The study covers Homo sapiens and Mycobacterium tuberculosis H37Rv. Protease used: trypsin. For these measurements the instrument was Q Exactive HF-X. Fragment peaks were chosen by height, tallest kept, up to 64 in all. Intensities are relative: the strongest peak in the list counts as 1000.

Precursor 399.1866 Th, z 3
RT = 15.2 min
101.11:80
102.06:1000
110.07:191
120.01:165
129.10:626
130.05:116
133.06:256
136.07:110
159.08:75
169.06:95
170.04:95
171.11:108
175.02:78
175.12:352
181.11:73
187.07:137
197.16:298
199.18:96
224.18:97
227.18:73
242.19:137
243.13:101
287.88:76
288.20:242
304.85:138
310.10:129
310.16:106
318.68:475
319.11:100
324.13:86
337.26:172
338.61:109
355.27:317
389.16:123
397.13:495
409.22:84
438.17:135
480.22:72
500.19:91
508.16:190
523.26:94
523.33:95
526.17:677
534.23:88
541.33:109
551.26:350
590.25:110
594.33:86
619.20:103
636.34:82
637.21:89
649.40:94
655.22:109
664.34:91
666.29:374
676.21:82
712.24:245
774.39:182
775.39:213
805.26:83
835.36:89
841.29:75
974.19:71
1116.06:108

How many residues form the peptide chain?
The peptide is 9 residues long.

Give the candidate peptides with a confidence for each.
KLLEGEEC[Cysteinyl]R, probable, 90%

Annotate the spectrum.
{"175.12": "y1", "397.13": "y2", "526.17": "y3", "655.22": "y4", "712.24": "y5", "841.29": "y6", "534.23": "y8²⁺", "242.19": "b2", "355.27": "b3", "541.33": "b5", "508.16": "y3-H2O", "637.21": "y4-H2O", "319.11": "y4-H2O²⁺", "224.18": "b2-H2O", "337.26": "b3-H2O", "523.33": "b5-H2O", "101.11": "a1", "102.06": "immonium E"}

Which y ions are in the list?
y1, y2, y3, y4, y5, y6 and y8.

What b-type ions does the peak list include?
b2, b3 and b5.

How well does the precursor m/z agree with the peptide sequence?
A theoretical m/z of 399.1864 puts the error at +0.6 ppm.